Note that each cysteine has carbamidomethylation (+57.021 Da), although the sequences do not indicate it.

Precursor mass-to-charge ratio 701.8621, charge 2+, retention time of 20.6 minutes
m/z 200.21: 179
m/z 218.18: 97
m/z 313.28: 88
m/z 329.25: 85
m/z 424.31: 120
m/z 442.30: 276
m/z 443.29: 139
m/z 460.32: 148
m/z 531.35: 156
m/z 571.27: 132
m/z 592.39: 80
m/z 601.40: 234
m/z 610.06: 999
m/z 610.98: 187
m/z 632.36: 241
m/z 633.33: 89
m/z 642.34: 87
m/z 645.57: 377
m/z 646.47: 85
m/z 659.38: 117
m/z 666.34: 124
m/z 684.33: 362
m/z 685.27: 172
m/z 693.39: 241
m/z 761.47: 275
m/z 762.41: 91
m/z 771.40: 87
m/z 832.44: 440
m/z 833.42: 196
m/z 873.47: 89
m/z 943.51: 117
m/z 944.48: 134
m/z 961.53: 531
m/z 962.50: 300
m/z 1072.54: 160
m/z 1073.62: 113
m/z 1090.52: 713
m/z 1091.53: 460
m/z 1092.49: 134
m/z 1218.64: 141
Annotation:
* 218.18 = y2
* 460.32 = y4
* 531.35 = y5
* 632.36 = y6
* 761.47 = y7
* 832.44 = y8
* 961.53 = y9
* 1090.52 = y10
* 1218.64 = y11
* 610.06 = y11^2
* 645.57 = y12^2
* 313.28 = b3
* 442.30 = b4
* 571.27 = b5
* 642.34 = b6
* 771.40 = b7
* 943.51 = b9
* 200.21 = y2-H2O
* 329.25 = y3-NH3
* 944.48 = y9-NH3
* 1072.54 = y10-H2O
* 424.31 = b4-H2O
* 633.33 = y6 isotope
* 762.41 = y7 isotope
* 833.42 = y8 isotope
* 962.50 = y9 isotope
* 1073.62 = y10-H2O isotope
* 1091.53 = y10 isotope
Suggested sequence: LAKEEAETANQAK, probability 0.99
Mods: none
Elemental formula: C58H99N17O23
Theoretical neutral mass: 1401.7100 Da
Mass error: -0.2 ppm
Explained intensity: 78%
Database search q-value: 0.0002
Neutral mass: 1401.710 Da
Residues whose order the peaks leave open: N10-Q11, A12-K13

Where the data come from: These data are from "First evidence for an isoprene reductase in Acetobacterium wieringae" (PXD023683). Conditions of this sample: organism: enrichment culture (Acetobacterium wieringae and Comamonas sp.); material: cells; medium: H2/bicarbonate minimal medium; treatment: isoprene; time: 10 days. The digesting enzyme was trypsin. Note that the data were acquired on Orbitrap Fusion Lumos with HCD fragmentation. MS2 resolution: low (0.5 m/z tolerance).